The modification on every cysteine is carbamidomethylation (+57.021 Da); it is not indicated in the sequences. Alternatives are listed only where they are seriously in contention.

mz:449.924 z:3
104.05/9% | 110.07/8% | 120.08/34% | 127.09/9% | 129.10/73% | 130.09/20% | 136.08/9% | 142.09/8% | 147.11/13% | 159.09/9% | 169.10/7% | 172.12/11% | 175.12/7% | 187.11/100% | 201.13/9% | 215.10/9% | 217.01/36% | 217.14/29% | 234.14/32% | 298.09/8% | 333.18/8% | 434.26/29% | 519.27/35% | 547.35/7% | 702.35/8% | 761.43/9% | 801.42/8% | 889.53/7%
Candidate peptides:
  DVMIKDVITVSK | 99%
Chemical formula: C59H106N14O19S; Theoretical neutral mass: 1346.7479 Da; Backbone bonds with an ion: 7 of 11; Source protein: CBS domain-containing protein (IGS65_000445, A0AAX1K3D0); Protein positions: 79-90; Protein's organism: Streptococcus mutans; Order not shown by the fragments: D1-V2, M3-I4, K5-D6, T9-V10
Fragment ions:
104.05 M immonium
129.10 y1-H2O
130.09 y1-NH3
147.11 y1
187.11 a2
201.13 TV internal
215.10 b2
234.14 y2
434.26 y4
547.35 y5
702.35 b6
801.42 b7
889.53 y8

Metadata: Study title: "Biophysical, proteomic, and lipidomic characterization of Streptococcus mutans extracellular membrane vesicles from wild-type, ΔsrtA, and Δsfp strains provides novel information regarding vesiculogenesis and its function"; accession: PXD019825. The specimen is from Streptococcus mutans serotype C. Proteins were cut into peptides with trypsin. Source instrument: Q Exactive HF.